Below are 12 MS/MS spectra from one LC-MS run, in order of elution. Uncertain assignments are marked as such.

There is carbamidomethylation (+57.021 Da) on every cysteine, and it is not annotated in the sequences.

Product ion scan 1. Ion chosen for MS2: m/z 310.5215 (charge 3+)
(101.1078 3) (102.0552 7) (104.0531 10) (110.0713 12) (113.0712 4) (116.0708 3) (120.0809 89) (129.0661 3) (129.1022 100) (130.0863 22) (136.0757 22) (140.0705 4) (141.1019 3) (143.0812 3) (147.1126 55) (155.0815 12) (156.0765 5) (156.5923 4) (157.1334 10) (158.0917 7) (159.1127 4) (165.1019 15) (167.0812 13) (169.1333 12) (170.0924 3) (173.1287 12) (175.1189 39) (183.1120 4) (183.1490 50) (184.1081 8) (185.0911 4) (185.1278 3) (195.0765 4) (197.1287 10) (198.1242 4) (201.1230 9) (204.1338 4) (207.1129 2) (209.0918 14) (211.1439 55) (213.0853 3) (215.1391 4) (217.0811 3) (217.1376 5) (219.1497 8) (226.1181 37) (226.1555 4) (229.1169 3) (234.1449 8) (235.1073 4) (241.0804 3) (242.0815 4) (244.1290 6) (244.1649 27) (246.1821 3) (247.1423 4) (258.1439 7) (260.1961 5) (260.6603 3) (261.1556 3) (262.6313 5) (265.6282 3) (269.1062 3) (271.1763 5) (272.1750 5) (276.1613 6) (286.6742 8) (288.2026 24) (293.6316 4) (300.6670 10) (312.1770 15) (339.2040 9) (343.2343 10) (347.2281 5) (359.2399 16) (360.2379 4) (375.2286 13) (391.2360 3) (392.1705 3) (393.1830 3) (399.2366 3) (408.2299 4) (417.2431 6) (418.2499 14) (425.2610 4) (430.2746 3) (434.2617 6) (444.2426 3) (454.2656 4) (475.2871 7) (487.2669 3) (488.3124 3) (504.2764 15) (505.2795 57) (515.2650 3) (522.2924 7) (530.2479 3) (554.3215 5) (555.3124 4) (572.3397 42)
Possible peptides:
- IDKPGALSK as its M+1 isotope [0.99]
Calculated monoisotopic mass: 927.5389 Da
Bond coverage: 7 of 8
Residues the ladder does not order: G5-A6
Peak identities:
mz,ion
101.1078,imm. K
129.1022,y1-18
130.0863,y1-17
147.1126,y1
201.1230,a2
229.1169,b2
234.1449,y2
247.1423,b5-18^2
286.6742,y6^2
339.2040,b3-18
347.2281,y3
408.2299,y8^2
454.2656,b4
475.2871,y5
555.3124,y6-17
572.3397,y6

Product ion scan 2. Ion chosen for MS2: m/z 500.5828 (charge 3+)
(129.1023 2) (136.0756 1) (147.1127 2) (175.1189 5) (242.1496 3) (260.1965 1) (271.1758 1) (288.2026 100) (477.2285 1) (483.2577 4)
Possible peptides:
- KPPGGGLGGGGGMGSEGK [0.60]
Peak identities:
mz,ion
129.1023,y1-18
147.1127,y1
477.2285,y5

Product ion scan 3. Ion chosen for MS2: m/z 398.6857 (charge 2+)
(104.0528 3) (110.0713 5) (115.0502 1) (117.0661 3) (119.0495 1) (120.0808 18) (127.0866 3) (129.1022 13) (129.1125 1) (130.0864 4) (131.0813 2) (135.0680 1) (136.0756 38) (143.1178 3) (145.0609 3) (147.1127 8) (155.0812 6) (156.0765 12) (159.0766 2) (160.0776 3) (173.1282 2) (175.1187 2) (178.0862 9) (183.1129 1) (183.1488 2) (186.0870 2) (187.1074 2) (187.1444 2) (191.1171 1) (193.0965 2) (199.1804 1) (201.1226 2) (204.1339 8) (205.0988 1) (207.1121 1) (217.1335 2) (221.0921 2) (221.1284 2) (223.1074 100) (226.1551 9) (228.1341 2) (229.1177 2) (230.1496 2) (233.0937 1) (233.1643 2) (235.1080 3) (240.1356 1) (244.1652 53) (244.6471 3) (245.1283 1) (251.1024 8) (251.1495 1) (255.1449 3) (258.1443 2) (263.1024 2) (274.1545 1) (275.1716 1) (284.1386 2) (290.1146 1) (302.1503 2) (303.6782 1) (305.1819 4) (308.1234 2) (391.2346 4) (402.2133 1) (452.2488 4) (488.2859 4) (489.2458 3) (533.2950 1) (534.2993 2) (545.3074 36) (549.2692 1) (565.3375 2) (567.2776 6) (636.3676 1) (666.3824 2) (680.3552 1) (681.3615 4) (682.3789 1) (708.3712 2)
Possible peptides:
- SGYSFVH [0.50]
Peak identities:
mz,ion
110.0713,imm. H
117.0661,a2
120.0808,imm. F
136.0756,imm. Y
145.0609,b2
156.0765,y1
245.1283,y4^2
255.1449,y2
290.1146,b3-18
308.1234,b3
402.2133,y3
489.2458,y4

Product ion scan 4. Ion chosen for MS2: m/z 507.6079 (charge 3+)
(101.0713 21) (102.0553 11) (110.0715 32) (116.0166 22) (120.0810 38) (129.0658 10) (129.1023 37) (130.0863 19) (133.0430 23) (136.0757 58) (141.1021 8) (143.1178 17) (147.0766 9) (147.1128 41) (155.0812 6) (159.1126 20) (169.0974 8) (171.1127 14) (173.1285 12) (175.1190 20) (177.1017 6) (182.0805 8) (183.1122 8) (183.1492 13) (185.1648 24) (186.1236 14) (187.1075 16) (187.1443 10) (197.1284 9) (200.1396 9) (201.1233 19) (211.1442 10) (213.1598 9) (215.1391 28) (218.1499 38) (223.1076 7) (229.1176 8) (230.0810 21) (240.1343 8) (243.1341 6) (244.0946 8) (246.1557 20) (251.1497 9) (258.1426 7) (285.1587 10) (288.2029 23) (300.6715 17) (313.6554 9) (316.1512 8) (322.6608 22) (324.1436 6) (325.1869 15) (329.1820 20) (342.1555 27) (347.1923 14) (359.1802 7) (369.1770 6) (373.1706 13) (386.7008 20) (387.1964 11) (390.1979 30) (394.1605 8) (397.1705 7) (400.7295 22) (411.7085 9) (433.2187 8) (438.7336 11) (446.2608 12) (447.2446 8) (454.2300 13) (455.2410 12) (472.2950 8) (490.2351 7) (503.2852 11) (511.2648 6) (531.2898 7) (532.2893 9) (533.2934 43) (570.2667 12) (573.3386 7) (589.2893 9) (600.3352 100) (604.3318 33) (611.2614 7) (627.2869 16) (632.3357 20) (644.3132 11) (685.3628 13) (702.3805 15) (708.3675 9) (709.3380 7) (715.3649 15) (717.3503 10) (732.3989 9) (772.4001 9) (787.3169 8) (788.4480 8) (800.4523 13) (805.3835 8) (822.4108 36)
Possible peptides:
- LTIHENNVPINEK [0.99]
Calculated monoisotopic mass: 1519.7995 Da
Precursor error: +1.6 ppm
Bond coverage: 7 of 12
Residues the ladder does not order: L1-T2, I3-N6, N11-E12
Peak identities:
mz,ion
102.0553,imm. E
110.0715,imm. H
129.1023,y1-18
130.0863,y1-17
147.1128,y1
187.1443,a2
197.1284,b2-18
215.1391,b2
258.1426,y2-18
300.6715,y5^2
325.1869,int. PIN
373.1706,y3-17
390.1979,y3
411.7085,b7^2
454.2300,int. PINE
455.2410,y8-18^2
503.2852,y4
600.3352,y5
708.3675,b6
805.3835,b7-17
822.4108,b7

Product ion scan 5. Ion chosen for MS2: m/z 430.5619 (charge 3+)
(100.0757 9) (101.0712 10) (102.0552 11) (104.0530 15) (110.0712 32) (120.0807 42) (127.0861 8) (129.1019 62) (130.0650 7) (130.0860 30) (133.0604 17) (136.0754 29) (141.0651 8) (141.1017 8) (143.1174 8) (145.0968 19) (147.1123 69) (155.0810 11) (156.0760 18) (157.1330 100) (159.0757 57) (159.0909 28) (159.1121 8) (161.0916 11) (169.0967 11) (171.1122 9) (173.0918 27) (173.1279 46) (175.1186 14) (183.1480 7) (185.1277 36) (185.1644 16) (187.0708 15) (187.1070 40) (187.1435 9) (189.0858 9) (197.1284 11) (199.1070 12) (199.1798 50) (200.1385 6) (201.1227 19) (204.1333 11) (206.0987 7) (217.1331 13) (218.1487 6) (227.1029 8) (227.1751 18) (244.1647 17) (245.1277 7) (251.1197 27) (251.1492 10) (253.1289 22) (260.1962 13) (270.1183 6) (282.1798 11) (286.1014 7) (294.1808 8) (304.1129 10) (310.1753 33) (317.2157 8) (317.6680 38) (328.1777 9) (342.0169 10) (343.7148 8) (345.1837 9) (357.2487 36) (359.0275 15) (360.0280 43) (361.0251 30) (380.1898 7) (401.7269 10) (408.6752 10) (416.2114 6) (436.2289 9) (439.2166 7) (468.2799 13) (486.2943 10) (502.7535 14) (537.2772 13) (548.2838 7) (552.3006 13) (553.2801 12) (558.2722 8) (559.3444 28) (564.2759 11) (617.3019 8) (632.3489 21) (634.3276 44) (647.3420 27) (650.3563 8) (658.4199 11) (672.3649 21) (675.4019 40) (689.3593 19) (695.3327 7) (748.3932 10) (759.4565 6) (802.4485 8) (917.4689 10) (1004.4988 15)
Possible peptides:
- IATSDIHLEYK [0.99]
Calculated monoisotopic mass: 1288.6663 Da
Precursor error: -1.9 ppm
Bond coverage: 9 of 10
Residues the ladder does not order: I1-A2
Peak identities:
mz,ion
102.0552,imm. E
110.0712,imm. H
129.1019,y1-18
130.0860,y1-17
136.0754,imm. Y
147.1123,y1
157.1330,a2
185.1277,b2
286.1014,int. TSD-18
304.1129,int. TSD
310.1753,y2
345.1837,y5^2
380.1898,int. HLE
401.7269,y6^2
439.2166,y3
502.7535,y8^2
552.3006,y4
553.2801,y9^2
689.3593,y5
802.4485,y6
917.4689,y7
1004.4988,y8

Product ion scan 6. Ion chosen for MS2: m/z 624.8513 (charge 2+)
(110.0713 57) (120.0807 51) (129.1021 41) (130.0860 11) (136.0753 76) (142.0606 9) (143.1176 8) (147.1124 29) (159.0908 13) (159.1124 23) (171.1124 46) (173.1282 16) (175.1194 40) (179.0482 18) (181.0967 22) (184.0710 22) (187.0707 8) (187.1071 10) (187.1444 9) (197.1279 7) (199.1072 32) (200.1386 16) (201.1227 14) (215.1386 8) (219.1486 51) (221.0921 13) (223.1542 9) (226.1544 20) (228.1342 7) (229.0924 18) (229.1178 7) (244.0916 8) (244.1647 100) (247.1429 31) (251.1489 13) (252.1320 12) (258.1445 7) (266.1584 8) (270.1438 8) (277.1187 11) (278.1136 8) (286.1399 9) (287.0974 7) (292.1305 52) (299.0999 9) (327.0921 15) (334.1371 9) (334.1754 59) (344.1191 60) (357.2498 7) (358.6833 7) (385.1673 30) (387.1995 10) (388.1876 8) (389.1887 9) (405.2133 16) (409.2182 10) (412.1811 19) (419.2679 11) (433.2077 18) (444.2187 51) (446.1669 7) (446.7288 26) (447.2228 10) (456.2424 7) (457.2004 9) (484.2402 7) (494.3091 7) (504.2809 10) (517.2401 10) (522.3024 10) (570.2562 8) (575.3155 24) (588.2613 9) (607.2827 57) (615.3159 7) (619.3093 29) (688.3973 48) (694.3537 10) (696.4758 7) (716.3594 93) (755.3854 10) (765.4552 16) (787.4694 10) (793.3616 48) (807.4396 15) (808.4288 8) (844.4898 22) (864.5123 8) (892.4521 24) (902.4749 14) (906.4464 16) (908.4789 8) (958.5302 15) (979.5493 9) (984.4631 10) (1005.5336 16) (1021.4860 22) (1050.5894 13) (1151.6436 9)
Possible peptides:
- PTADVSAIHIPK [0.99]
Calculated monoisotopic mass: 1247.6874 Da
Precursor error: +0.5 ppm
Bond coverage: 9 of 11
Residues the ladder does not order: S6-I8
Peak identities:
mz,ion
110.0713,imm. H
129.1021,y1-18
130.0860,y1-17
147.1124,y1
171.1124,a2
181.0967,b2-18
199.1072,b2
226.1544,y2-18
244.1647,y2
252.1320,b3-18
258.1445,int. VSA
270.1438,b3
286.1399,int. ADV
357.2498,y3
385.1673,b4
409.2182,int. SAIH
446.7288,b9^2
456.2424,a5
484.2402,b5
494.3091,y4
755.3854,b8
765.4552,y7
892.4521,b9
979.5493,y9
1005.5336,b10
1050.5894,y10
1151.6436,y11

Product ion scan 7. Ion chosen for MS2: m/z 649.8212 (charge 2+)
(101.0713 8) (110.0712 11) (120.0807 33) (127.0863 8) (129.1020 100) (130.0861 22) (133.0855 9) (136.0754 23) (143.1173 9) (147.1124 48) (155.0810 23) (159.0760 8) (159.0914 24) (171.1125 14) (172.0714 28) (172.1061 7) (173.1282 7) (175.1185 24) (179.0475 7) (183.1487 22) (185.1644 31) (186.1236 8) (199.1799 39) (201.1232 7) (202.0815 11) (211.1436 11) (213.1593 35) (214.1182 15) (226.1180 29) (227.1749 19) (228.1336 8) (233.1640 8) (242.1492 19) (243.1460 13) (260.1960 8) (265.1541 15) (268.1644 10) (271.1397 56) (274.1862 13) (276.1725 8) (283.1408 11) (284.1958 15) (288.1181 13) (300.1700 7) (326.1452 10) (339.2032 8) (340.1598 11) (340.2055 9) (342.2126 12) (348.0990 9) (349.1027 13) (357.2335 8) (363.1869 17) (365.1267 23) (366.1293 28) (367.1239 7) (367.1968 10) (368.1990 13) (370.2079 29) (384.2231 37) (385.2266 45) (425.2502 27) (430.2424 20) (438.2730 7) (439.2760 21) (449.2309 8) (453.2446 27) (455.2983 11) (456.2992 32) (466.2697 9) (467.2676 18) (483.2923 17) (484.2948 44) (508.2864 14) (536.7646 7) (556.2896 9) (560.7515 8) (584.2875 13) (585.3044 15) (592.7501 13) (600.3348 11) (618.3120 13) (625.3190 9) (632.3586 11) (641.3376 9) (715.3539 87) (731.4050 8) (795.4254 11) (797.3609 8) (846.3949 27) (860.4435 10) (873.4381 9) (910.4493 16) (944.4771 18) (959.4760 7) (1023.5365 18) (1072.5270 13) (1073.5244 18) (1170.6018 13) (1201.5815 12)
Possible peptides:
- PGAGGLMPGMPGTR [0.99]
Calculated monoisotopic mass: 1297.6271 Da
Precursor error: +0.6 ppm
Bond coverage: 9 of 13
Residues the ladder does not order: P8-M10, P11-T13
Peak identities:
mz,ion
127.0863,a2
155.0810,b2
175.1185,y1
226.1180,b3
283.1408,b4
340.1598,b5
425.2502,a6
430.2424,y4
453.2446,b6
556.2896,a7
584.2875,b7
715.3539,y7
846.3949,y8
959.4760,y9
1073.5244,y11
1201.5815,y13

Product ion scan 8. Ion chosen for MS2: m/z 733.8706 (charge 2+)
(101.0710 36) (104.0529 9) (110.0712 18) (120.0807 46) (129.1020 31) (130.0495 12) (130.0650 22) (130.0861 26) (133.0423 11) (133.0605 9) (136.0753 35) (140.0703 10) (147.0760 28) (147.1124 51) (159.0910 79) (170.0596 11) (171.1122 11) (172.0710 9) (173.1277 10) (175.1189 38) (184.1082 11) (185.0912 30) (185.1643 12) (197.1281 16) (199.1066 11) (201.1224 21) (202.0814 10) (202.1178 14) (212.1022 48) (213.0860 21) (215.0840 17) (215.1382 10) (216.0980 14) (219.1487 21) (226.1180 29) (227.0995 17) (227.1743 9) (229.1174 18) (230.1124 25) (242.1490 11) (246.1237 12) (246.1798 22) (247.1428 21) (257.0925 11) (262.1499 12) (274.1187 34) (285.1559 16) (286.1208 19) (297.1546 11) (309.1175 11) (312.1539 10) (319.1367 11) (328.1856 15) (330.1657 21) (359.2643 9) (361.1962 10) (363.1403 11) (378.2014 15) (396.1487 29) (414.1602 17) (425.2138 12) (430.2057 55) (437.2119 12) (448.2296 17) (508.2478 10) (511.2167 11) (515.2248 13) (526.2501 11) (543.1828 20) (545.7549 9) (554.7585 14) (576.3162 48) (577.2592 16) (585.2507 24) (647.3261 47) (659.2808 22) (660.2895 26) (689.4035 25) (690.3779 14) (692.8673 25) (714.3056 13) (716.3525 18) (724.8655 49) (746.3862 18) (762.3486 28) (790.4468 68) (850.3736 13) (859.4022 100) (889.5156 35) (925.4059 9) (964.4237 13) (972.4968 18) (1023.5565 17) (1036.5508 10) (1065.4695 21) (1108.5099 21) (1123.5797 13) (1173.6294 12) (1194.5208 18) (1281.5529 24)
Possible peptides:
- QTNSM(ox)VTLGCLVK [0.99]
Calculated monoisotopic mass: 1465.7269 Da
Precursor error: -0.2 ppm
Bond coverage: 10 of 12
Residues the ladder does not order: Q1-T2, G9-C10
Peak identities:
mz,ion
101.0710,a1
104.0529,imm. M
129.1020,y1-18
130.0861,y1-17
133.0423,imm. C(cam)
147.1124,y1
202.1178,a2
212.1022,b2-18
213.0860,b2-17
230.1124,b2
246.1798,y2
359.2643,y3
414.1602,b4-17
576.3162,y5
659.2808,b6-18
689.4035,y6
724.8655,parent-18^2
790.4468,y7
889.5156,y8
1036.5508,y9
1123.5797,y10
1173.6294,y11-64

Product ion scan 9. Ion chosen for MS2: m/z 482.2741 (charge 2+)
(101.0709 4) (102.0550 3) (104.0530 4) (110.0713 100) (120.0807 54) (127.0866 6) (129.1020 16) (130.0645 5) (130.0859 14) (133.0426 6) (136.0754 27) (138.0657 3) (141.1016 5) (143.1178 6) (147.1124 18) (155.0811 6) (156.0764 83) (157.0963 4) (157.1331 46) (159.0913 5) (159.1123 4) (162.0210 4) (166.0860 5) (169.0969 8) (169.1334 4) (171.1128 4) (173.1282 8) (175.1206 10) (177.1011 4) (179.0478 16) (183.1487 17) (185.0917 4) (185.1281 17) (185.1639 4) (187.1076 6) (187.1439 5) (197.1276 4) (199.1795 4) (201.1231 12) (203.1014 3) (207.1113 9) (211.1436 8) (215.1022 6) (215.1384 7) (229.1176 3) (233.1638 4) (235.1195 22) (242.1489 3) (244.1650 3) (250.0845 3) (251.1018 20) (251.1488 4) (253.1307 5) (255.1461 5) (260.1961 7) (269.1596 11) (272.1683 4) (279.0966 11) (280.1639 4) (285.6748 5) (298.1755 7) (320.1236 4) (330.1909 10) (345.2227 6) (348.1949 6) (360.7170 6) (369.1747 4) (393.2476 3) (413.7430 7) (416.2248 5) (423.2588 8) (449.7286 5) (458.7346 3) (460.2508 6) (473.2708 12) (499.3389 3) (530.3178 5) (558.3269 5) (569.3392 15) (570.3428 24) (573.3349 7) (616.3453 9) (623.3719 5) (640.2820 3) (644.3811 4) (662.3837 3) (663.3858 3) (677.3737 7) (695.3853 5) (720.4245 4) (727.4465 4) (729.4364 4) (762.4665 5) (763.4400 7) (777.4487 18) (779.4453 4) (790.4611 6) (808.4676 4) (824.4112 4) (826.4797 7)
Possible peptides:
- HPISIFLH [0.98]
Calculated monoisotopic mass: 962.5338 Da
Precursor error: -0.1 ppm
Bond coverage: 6 of 7
Residues the ladder does not order: S4-I5
Peak identities:
mz,ion
110.0713,imm. H
120.0807,imm. F
138.0657,y1-18
156.0764,y1
235.1195,b2
251.1488,y2-18
269.1596,y2
280.1639,int. PIS-18
298.1755,int. PIS
330.1909,b3-18
348.1949,b6^2
413.7430,y7^2
416.2248,y3
473.2708,parent-18^2
558.3269,int. PISIF
616.3453,y5
677.3737,b6-18
695.3853,b6
790.4611,b7-18
808.4676,b7
826.4797,y7

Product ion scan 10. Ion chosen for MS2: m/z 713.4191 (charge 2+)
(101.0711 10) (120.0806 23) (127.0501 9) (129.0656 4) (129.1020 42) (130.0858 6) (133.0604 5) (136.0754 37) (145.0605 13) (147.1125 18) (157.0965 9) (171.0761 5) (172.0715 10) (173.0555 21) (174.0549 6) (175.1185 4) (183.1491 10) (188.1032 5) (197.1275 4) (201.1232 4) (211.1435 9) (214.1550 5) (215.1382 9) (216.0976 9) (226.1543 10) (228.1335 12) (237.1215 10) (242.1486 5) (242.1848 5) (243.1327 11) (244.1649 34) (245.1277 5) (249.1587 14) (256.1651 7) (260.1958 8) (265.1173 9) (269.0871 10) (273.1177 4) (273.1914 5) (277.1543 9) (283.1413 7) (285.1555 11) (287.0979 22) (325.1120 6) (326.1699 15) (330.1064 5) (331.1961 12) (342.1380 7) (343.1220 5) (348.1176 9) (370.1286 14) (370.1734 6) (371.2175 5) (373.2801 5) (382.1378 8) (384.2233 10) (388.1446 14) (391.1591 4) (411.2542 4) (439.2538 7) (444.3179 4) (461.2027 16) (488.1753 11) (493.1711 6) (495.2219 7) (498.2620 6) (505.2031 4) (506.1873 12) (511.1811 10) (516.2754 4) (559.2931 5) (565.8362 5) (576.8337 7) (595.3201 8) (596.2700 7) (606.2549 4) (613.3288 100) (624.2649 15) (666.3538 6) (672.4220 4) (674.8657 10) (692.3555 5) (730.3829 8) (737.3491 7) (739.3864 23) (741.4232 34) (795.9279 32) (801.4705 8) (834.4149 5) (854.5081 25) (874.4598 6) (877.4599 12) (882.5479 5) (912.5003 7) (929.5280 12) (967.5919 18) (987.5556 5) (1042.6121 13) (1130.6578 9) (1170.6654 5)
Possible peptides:
- VGVQIQEDLALLK [0.90]
Calculated monoisotopic mass: 1424.8239 Da
Precursor error: -0.2 ppm
Bond coverage: 10 of 12
Residues the ladder does not order: V1-G2, D8-L9
Peak identities:
mz,ion
101.0711,imm. Q
129.1020,a2
130.0858,y1-17
147.1125,y1
157.0965,b2
242.1848,y2-18
256.1651,b3
260.1958,y2
373.2801,y3
384.2233,b4
444.3179,y4
576.8337,y10-18^2
672.4220,y6
801.4705,y7
912.5003,y8-17
929.5280,y8
1042.6121,y9
1170.6654,y10

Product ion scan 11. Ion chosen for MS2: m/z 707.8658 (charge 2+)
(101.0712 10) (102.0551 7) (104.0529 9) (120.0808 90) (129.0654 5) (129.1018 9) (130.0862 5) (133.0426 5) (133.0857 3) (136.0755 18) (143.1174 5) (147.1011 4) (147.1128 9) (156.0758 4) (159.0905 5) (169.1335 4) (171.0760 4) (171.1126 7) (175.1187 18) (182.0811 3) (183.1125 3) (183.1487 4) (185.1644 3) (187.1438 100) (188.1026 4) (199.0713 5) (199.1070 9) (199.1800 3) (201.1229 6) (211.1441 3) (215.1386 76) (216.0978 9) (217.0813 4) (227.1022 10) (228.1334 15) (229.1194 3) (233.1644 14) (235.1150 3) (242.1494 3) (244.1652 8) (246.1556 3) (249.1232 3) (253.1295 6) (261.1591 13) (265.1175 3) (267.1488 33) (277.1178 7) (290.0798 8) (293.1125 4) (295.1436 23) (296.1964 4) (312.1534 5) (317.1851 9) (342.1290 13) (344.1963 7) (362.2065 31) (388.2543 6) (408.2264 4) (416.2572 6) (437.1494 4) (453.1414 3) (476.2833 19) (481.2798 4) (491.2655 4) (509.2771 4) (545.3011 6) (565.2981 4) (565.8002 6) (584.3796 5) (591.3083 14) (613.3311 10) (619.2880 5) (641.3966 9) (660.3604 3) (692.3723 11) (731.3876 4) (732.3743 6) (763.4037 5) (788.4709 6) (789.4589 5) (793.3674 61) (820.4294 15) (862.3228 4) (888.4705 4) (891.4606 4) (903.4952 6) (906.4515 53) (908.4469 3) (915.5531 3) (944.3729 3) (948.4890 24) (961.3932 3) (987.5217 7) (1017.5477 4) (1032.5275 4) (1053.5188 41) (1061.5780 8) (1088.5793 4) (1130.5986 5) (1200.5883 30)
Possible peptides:
- TLFFLSDDSTLR [0.99]
Calculated monoisotopic mass: 1413.7140 Da
Precursor error: +2.2 ppm
Bond coverage: 7 of 11
Residues the ladder does not order: T1-L2, S6-D7, S9-L11
Peak identities:
mz,ion
120.0808,imm. F
175.1187,y1
183.1125,int. LS-18
187.1438,a2
201.1229,int. LS
215.1386,b2
233.1644,int. LF-28
261.1591,int. LF
267.1488,int. FF-28
295.1436,int. FF
344.1963,b3-18
362.2065,b3
408.2264,int. LFF
476.2833,y4
481.2798,a4
491.2655,b4-18
509.2771,b4
591.3083,y5
793.3674,y7
906.4515,y8
1053.5188,y9
1200.5883,y10

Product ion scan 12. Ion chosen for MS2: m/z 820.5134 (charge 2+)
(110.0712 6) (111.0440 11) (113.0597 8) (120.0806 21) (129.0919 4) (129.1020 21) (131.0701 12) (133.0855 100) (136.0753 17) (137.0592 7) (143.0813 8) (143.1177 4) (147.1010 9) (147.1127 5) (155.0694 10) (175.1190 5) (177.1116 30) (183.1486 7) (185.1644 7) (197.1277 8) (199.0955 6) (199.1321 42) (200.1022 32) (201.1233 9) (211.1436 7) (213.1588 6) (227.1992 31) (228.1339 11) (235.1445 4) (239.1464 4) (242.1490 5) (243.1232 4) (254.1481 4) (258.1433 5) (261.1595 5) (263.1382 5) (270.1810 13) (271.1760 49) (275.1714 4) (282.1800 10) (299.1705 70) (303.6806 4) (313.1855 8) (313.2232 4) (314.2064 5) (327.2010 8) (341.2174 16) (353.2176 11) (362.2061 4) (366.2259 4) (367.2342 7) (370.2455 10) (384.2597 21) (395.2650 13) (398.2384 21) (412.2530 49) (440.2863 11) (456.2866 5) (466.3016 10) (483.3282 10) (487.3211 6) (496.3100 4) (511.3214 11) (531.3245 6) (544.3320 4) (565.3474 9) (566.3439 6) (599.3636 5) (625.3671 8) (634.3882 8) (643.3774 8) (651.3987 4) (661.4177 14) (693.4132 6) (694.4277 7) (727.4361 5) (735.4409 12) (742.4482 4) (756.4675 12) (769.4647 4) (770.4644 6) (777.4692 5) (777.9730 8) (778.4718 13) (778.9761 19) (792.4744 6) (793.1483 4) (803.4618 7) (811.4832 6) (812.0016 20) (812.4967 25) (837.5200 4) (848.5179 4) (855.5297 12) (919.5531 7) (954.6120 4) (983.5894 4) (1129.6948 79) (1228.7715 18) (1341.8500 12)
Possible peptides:
- AAGVIVPLALTFLVQK [0.99]
Calculated monoisotopic mass: 1639.0073 Da
Precursor error: +3.0 ppm
Bond coverage: 12 of 15
Residues the ladder does not order: P7-L8, L13-V14
Peak identities:
mz,ion
120.0806,imm. F
129.1020,y1-18
143.0813,b2
147.1127,y1
200.1022,b3
228.1339,int. AGV
258.1433,y2-17
270.1810,int. GVI
271.1760,a4
275.1714,y2
282.1800,int. PLA
299.1705,b4
341.2174,int. LVQ
362.2061,int. LTF
384.2597,a5
395.2650,int. PLAL
412.2530,b5
483.3282,a6
487.3211,y4
496.3100,int. PLALT
511.3214,b6
565.3474,y10^2
634.3882,y5
643.3774,int. PLALTF
735.4409,y6
812.0016,parent-17^2
812.4967,parent-17^2 isotope
848.5179,y7
919.5531,y8
1129.6948,y10
1228.7715,y11
1341.8500,y12

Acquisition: Species of origin: Arabidopsis thaliana. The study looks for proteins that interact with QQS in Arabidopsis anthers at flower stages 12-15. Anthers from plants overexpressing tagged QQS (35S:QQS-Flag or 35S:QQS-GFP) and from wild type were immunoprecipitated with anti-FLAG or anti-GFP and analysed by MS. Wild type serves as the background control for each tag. Recorded for this sample: material: anthers; time: flower stage 12-15; genotype: QQS overexpression (35S:QQS-Flag); extract: anti-FLAG immunoprecipitation. Protease: trypsin. The instrument in this experiment was LTQ; ions were fragmented by HCD.